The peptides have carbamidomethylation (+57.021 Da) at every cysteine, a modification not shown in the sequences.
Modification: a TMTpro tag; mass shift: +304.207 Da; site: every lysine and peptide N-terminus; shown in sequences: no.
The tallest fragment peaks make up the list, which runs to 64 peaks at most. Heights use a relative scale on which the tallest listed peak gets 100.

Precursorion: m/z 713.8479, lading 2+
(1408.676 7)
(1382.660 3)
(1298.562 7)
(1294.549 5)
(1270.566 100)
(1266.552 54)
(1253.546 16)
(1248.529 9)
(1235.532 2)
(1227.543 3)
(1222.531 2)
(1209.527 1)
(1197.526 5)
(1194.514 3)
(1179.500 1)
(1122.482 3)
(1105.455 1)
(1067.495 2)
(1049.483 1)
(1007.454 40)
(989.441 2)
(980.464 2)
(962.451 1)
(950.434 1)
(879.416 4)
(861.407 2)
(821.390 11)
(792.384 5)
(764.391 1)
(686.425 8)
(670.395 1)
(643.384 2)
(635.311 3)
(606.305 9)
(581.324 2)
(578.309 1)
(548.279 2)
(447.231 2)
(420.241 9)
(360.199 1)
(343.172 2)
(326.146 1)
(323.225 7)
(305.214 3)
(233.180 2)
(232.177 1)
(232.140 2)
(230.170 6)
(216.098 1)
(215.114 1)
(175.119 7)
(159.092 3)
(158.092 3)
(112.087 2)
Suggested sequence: DGEWSTSQGR - secure, 99%
Chemical formula: C53[13C]7H92N16[15N]2O22; Mass error: +0.2 ppm; Backbone bonds with an ion: 9 of 9; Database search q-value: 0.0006; Protein match: Lamin-B2 (LOC103051542, A0A9F5JBS4); Residues: 86-95; Species: Python bivittatus; Order not fixed by the main ion series: none
Ion assignments:
112.087  immonium R-17
158.092  y1-17
159.092  immonium W
175.119  y1
215.114  y2-17
232.140  y2
305.214  cleaved tag
343.172  y3-17
360.199  y3
420.241  b1
447.231  y4
548.279  y5
578.309  a3
606.305  b3
635.311  y6
764.391  a4
792.384  b4
821.390  y7
861.407  b5-18
879.416  b5
950.434  y8
962.451  b6-18
980.464  b6
989.441  y9-18
1007.454  y9
1049.483  b7-18
1067.495  b7

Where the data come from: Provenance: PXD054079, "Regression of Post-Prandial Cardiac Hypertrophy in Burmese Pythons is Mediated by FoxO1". The sample comes from Python bivittatus. Conditions of this sample: material: heart ventricle tissue; mixed: pooled feeding timepoints (TMT multiplex). Protein digestion was performed with trypsin. Instrument = Q Exactive HF-X. Processing: isotope clusters collapsed and converted to charge 1; other peaks left as measured.